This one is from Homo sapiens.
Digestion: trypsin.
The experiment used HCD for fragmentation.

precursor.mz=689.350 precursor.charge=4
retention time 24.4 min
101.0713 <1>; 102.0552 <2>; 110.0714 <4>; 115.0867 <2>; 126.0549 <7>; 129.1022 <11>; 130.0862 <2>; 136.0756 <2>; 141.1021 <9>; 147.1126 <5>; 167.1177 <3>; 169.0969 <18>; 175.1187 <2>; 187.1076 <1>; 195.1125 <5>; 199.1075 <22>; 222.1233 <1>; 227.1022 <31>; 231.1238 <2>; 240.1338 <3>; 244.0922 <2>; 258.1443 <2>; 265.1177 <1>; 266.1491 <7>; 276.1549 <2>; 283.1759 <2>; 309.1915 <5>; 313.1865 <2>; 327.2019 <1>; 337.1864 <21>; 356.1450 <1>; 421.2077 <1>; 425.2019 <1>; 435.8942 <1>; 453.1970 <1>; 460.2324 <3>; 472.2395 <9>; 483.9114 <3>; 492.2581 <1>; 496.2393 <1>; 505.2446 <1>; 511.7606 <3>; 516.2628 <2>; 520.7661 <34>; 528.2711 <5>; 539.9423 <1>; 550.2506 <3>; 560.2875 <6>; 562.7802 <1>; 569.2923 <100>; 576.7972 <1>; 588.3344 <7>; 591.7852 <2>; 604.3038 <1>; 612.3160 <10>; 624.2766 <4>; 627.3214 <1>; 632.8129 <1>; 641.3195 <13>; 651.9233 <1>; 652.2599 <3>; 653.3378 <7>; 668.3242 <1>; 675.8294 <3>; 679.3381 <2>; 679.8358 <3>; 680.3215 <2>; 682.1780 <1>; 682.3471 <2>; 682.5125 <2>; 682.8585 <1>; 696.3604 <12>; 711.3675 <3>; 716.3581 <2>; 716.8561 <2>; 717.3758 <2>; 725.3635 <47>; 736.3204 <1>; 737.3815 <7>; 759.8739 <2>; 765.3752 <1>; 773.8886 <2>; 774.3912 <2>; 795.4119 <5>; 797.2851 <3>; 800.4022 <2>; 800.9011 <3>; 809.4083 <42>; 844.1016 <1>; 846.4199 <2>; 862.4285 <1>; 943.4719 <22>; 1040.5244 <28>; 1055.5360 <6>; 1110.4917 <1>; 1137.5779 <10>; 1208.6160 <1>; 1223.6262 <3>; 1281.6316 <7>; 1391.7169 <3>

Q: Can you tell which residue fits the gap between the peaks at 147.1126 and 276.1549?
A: The gap equals 129.0423 and corresponds to glutamate (E), which has a residue mass of 129.0426.

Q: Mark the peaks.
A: 147.11 -> y1; 276.15 -> y2; 588.33 -> y5; 717.38 -> y6; 846.42 -> y7; 943.47 -> y8; 472.24 -> y8(2+); 1040.52 -> y9; 520.77 -> y9(2+); 1137.58 -> y10; 569.29 -> y10(2+); 1208.62 -> y11; 653.34 -> y12(2+); 435.89 -> y12(3+); 737.38 -> y14(2+); 227.10 -> b2; 425.20 -> b4; 591.79 -> b10(2+); 1281.63 -> b11; 641.32 -> b11(2+); 460.23 -> b12(3+); 725.36 -> b13(2+); 483.91 -> b13(3+); 773.89 -> b14(2+); 516.26 -> b14(3+); 809.41 -> b15(2+); 539.94 -> b15(3+); 129.10 -> y1-18; 130.09 -> y1-17; 258.14 -> y2-18; 511.76 -> y9-18(2+); 560.29 -> y10-18(2+); 716.36 -> b13-18(2+); 716.86 -> b13-17(2+); 765.38 -> b14-17(2+); 800.40 -> b15-18(2+); 800.90 -> b15-17(2+); 199.11 -> a2; 141.10 -> int. PA-28; 167.12 -> int. PP-28; 169.10 -> int. PA; 195.11 -> int. PP; 240.13 -> int. APA; 244.09 -> int. EN; 266.15 -> int. PAP; 309.19 -> int. PTK-18; 313.19 -> int. PSK; 327.20 -> int. PTK; 337.19 -> int. PAPA; 356.15 -> int. PEE; 421.21 -> int. PPPE; 453.20 -> int. PPEE; 550.25 -> int. PPPEE; 668.32 -> int. PEEPSK; 102.06 -> immonium E; 774.39 -> b14(2+)+i

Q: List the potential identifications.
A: PEPTKKEENEVPAPAPPPEEPSKEK
Match probability: 0.99

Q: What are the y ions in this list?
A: y1, y2, y5, y6, y7, y8, y9, y10, y11, y12 and y14.

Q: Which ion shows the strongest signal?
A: The identity of the m/z 569.2923 peak is y10(2+): the last 10 residues (PPPEEPSKEK), charge 2+.

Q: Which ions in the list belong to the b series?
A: b2, b4, b10, b11, b12, b13, b14 and b15.